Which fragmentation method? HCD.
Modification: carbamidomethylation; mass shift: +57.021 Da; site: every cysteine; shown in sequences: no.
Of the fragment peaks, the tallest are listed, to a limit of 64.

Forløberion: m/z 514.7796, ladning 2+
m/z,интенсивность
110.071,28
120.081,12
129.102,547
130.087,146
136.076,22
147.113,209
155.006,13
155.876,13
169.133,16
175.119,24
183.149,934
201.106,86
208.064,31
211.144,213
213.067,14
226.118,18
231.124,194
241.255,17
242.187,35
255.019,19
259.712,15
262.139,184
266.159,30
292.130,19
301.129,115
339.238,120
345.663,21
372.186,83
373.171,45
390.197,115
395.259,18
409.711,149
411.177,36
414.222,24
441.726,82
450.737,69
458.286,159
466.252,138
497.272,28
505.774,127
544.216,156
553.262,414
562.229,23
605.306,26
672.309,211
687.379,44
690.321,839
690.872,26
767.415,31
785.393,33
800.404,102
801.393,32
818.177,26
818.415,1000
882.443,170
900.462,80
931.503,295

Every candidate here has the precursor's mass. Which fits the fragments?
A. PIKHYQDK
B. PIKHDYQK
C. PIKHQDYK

Answer: A

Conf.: 99%
Marked peaks: 147.11 (y1), 262.14 (y2), 390.20 (y3), 553.26 (y4), 690.32 (y5), 345.66 (y5^2), 818.42 (y6), 409.71 (y6^2), 931.50 (y7), 466.25 (y7^2), 211.14 (b2), 339.24 (b3), 767.42 (b6), 882.44 (b7), 441.73 (b7^2), 129.10 (y1-H2O), 130.09 (y1-NH3), 372.19 (y3-H2O), 373.17 (y3-NH3), 672.31 (y5-H2O), 800.40 (y6-H2O), 801.39 (y6-NH3), 458.29 (b4-H2O), 183.15 (a2), 505.77 (precursor-H2O^2), 242.19 (IK internal), 266.16 (KH internal), 292.13 (YQ internal), 301.13 (HY internal), 544.22 (HYQD internal), 110.07 (immonium H), 136.08 (immonium Y)